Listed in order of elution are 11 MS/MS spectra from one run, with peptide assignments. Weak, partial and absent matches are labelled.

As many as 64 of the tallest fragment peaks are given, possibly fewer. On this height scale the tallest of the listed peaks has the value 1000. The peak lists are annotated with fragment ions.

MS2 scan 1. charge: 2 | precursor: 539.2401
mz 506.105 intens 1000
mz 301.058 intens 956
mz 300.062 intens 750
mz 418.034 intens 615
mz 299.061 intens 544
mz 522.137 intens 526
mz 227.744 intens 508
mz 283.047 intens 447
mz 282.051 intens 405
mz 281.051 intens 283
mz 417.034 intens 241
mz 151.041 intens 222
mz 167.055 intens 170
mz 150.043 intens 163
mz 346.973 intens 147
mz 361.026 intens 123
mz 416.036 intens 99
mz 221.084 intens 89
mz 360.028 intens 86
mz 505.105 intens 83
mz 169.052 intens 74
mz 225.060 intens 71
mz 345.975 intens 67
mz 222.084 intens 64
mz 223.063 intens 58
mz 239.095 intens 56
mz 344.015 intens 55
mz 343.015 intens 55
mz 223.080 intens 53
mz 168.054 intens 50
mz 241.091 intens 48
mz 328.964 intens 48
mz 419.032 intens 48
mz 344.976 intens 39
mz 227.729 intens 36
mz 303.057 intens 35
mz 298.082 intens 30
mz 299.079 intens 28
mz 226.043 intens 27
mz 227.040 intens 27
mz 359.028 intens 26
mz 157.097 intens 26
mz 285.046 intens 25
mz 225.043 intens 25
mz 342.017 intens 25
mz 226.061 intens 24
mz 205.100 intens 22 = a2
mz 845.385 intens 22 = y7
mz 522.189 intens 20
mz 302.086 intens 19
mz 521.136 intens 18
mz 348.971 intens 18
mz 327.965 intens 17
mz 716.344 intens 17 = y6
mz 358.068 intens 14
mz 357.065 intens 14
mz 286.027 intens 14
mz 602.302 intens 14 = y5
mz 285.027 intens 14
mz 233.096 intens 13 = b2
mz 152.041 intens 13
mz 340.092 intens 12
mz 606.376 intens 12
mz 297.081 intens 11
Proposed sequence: TMENQGNQR
How sure: 90%
Next best: none
Modifications: none | Molecular formula: C40H68N16O17S | Residues the ladder does not order: T1-M2, Q5-R9

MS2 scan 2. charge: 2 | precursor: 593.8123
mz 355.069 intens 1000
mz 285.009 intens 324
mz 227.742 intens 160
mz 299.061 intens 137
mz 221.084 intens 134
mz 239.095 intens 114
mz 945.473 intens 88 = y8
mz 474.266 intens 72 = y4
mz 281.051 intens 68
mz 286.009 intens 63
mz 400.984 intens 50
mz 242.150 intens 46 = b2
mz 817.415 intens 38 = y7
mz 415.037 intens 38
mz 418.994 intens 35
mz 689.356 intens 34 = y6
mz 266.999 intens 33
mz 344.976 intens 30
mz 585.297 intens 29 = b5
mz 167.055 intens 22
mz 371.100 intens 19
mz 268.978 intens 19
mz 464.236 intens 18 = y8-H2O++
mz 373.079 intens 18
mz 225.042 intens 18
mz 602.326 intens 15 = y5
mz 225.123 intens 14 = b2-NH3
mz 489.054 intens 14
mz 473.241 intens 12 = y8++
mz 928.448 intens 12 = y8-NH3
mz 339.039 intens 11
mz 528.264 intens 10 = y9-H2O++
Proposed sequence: LQQQSQPTTR
How sure: 90%
Next best: none
Modifications: none | Molecular formula: C48H83N17O18 | Residues the ladder does not order: L1-Q2, P7-R10

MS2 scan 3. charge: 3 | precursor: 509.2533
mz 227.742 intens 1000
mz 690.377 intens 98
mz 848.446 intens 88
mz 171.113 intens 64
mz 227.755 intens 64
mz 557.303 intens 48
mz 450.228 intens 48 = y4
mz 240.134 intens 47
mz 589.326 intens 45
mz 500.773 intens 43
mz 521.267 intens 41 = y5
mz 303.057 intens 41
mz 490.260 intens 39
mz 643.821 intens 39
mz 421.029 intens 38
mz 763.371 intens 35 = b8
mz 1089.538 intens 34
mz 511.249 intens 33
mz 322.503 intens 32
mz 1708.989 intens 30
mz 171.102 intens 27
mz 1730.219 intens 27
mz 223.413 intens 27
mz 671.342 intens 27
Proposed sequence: TSTSVTSVNQASTSR
How sure: 60%
Next best: none

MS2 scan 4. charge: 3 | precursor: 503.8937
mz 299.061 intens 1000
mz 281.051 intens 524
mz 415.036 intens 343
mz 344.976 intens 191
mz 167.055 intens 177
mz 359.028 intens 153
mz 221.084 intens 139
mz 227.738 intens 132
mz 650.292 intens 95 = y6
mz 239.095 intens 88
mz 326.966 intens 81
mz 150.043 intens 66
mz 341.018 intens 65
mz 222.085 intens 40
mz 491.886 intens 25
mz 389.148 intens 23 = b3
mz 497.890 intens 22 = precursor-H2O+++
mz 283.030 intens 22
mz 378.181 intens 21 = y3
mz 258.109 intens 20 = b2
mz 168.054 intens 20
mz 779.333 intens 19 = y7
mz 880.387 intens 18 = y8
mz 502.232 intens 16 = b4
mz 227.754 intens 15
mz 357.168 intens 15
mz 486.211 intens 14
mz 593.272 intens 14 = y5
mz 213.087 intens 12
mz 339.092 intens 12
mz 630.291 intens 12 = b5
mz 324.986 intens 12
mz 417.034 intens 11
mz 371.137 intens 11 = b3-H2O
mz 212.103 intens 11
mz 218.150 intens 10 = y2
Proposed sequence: QEMLQTEGSQC[+57.0215]AK
How sure: 90%
Next best: none
Modifications: carbamidomethylation on C11 | Molecular formula: C59H100N18O24S2 | Residues the ladder does not order: Q1-E2, S9-Q10, A12-K13

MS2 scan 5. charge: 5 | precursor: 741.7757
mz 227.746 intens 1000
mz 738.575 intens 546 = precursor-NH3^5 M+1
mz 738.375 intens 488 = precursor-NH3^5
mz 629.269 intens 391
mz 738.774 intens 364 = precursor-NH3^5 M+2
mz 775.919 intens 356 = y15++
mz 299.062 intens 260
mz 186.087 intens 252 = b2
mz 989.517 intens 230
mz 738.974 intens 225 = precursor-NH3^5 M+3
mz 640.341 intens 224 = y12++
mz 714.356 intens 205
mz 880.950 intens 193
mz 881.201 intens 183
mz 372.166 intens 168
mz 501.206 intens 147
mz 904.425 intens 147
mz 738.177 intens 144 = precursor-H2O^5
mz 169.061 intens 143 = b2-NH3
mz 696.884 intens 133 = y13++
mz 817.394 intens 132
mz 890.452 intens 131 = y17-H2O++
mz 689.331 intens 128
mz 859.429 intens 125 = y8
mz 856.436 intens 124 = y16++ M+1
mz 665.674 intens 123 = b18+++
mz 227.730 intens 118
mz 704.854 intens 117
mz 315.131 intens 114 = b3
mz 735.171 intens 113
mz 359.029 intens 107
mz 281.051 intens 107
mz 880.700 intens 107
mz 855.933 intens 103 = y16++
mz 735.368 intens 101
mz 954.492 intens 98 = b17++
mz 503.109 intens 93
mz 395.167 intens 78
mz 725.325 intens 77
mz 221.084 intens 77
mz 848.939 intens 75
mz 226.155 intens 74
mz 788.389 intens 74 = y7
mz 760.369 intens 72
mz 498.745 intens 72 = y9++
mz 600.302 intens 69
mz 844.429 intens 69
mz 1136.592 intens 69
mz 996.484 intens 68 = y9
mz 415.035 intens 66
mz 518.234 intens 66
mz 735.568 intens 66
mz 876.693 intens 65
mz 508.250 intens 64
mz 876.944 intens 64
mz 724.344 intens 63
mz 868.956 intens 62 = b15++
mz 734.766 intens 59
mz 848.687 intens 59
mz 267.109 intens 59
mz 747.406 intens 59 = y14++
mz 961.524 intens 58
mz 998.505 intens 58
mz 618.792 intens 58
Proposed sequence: GQEVSPKVYFMKQTIGNSC[+57.0215]GTIGLIHAVANNQDK
How sure: 90%
Next best: none
Modifications: carbamidomethylation on C19 | Molecular formula: C160H258N46O51S2 | Residues the ladder does not order: G1-Q2, V4-I15, G16-N17, G23-I25, V28-K34

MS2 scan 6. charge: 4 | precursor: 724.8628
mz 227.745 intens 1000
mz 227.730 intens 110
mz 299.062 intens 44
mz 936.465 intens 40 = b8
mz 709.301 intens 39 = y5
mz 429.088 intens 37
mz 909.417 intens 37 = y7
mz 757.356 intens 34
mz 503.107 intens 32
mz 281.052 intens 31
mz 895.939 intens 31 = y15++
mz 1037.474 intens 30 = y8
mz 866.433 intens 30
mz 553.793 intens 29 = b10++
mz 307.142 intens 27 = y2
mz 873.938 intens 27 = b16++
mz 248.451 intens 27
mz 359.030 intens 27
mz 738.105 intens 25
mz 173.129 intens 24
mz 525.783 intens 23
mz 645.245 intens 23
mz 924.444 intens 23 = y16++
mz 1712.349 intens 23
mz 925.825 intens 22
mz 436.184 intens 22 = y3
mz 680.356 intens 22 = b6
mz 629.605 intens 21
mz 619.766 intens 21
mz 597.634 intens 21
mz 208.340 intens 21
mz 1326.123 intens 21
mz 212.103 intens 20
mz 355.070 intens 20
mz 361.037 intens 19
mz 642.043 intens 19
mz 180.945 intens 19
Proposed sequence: GMQIHIQQIGPGMVQQIQTVC[+57.0215]IEC[+57.0215]K
How sure: 90%
Next best: none
Modifications: carbamidomethylation on C21 and carbamidomethylation on C24 | Molecular formula: C122H206N36O37S4 | Residues the ladder does not order: G1-I6, P11-Q16, T19-V20, C21-I22, C24-K25

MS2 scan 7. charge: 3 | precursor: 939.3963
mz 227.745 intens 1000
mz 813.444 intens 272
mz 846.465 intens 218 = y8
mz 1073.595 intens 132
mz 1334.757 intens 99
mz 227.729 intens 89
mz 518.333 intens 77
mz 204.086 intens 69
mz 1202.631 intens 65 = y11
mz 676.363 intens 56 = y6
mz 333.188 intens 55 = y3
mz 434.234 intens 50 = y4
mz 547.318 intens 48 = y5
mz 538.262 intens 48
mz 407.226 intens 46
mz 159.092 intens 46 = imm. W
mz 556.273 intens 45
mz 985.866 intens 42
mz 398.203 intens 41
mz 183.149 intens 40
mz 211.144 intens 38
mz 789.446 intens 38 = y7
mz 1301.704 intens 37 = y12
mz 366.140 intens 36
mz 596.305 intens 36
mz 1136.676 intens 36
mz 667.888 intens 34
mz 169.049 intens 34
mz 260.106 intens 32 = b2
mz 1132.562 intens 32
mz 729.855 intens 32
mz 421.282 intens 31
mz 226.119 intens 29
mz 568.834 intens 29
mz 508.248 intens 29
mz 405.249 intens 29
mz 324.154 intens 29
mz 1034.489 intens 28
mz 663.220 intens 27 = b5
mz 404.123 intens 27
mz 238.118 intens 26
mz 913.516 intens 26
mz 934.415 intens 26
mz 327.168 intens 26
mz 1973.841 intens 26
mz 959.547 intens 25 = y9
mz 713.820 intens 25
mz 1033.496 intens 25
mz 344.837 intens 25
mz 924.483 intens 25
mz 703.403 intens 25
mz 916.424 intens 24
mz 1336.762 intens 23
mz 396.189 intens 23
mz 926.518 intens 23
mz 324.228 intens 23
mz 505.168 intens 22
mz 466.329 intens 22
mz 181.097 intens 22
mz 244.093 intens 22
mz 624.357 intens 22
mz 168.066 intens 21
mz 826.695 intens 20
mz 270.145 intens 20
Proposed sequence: MQC[+57.0215]DQSSGDC[+57.0215]WC[+57.0215]VDQLGLELTGTR
How sure: 90%
Next best: none
Modifications: carbamidomethylation on C3, carbamidomethylation on C10 and carbamidomethylation on C12 | Molecular formula: C112H178N34O43S4 | Residues the ladder does not order: M1-Q2, C3-Q5, S6-C12, D14-Q15, G22-R24
Likely also present: ASPATQPPPLLPPSNPGPDATVVGSAPTPLLPPSATAAAK (4+), giving b6 556.273, y9 813.444, b11 1073.595, y14 1334.757

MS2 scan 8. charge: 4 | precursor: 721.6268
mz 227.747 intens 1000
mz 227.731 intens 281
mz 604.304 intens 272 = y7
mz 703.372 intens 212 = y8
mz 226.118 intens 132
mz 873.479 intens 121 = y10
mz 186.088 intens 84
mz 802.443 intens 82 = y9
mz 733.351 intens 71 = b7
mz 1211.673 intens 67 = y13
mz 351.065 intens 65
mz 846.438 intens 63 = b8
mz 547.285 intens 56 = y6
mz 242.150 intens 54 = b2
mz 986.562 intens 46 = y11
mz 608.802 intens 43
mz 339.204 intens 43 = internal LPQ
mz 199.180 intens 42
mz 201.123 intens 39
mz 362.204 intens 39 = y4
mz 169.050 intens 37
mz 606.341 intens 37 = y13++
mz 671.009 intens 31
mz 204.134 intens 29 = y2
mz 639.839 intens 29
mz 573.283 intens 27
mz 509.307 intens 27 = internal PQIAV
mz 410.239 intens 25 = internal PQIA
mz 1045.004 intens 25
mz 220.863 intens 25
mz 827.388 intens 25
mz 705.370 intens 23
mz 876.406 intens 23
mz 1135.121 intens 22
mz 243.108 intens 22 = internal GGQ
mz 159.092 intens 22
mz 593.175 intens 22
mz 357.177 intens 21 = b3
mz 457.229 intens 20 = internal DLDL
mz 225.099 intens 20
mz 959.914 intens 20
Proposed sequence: LQDAFSAIGQNADLDLPQIAVVGGQSAGK
How sure: 90%
Next best: none
Modifications: none | Molecular formula: C125H203N35O43 | Residues the ladder does not order: L1-Q2, A4-A7, G9-L16, P17-Q18, G24-Q25, S26-A27, G28-K29

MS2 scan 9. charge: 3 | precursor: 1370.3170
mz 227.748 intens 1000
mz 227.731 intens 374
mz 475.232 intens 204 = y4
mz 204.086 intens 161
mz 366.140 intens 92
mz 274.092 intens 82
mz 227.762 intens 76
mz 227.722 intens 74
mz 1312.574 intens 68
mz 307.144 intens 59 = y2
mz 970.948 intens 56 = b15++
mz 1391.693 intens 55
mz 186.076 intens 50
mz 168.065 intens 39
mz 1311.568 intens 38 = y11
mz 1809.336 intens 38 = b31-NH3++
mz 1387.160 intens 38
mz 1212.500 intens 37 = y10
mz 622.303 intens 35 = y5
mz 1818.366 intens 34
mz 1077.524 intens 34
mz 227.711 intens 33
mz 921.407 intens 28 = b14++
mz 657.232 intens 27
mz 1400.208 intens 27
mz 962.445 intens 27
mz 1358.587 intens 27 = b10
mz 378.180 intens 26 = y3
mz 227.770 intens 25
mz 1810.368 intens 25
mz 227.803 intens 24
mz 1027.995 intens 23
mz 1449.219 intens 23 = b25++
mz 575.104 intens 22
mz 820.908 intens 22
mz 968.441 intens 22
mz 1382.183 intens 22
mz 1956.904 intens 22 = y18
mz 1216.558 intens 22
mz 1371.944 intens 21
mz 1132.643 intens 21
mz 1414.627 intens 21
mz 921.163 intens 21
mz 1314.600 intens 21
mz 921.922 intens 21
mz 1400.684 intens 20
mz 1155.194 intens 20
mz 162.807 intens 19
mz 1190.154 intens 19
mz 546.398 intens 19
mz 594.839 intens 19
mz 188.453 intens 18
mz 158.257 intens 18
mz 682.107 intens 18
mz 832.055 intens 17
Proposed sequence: EWYQQTHEQQQQLNVLVLASSSTVVMQDESFPAC[+57.0215]K
How sure: 90%
Next best: none
Modifications: carbamidomethylation on C34 | Molecular formula: C178H274N48O60S2 | Residues the ladder does not order: E1-Q10, Q11-N14, L16-V17, L18-V24, M26-S30, C34-K35

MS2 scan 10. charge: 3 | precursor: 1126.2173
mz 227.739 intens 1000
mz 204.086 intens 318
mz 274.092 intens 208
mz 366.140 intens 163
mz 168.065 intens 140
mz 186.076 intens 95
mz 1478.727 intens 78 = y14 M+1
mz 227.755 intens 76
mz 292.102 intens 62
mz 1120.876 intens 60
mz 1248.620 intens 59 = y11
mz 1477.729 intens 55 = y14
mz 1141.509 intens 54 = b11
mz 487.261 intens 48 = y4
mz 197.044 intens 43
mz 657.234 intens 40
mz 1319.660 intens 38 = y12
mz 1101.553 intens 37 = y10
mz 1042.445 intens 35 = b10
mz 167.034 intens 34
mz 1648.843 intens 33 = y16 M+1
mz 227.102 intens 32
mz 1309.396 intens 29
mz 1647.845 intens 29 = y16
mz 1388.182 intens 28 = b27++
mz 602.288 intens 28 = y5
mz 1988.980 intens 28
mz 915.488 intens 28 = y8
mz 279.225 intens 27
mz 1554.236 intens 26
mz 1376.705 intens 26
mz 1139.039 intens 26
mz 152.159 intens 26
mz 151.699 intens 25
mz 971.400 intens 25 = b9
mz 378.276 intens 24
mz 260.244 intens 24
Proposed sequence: VSETSSHQDAVTIC[+57.0215]TLGIGTAFGESILDNTPR
How sure: 90%
Next best: none
Modifications: carbamidomethylation on C14 | Molecular formula: C142H230N40O53S | Residues the ladder does not order: V1-D9, T12-L16, G17-I18, G19-T20, G23-E24, S25-L27, N29-R32

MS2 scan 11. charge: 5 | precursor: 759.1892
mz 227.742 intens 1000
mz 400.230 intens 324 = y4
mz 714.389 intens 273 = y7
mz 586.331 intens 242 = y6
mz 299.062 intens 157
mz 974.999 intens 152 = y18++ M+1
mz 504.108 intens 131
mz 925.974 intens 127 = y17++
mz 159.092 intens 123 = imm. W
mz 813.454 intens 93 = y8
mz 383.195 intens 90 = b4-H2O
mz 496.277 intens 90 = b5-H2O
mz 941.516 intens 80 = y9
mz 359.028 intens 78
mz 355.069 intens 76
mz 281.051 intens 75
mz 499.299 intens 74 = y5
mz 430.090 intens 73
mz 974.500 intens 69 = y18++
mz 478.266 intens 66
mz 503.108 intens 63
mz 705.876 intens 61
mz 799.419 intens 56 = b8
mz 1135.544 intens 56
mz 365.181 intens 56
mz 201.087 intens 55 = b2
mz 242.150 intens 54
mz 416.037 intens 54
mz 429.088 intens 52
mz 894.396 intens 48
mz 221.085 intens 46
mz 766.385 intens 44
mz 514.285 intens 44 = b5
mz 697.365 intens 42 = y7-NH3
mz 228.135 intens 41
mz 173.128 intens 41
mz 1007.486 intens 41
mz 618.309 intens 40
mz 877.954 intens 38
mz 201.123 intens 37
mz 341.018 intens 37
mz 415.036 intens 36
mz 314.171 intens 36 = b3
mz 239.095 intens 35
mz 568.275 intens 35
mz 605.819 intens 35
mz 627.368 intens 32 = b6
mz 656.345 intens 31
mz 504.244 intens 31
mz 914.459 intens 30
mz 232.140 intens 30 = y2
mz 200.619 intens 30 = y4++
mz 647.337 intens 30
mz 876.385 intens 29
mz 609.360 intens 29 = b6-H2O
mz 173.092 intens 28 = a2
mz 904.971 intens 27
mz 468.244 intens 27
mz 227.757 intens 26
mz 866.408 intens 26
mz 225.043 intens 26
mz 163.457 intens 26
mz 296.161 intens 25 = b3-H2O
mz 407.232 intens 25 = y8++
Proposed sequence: EALSIIGDINTTTVSTPMPPPVDDSWLQVQSVPAGR
How sure: 90%
Next best: none
Modifications: none | Molecular formula: C166H267N43O56S | Residues the ladder does not order: E1-A2, S4-I5, G7-D8, I9-M18, P20-L27, P33-A34, G35-R36

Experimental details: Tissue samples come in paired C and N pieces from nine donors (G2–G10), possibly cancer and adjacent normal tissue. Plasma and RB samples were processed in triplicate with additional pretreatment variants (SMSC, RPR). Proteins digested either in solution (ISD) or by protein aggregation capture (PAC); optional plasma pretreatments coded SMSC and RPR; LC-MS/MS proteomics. The sample was digested using trypsin. The data were collected using HCD fragmentation.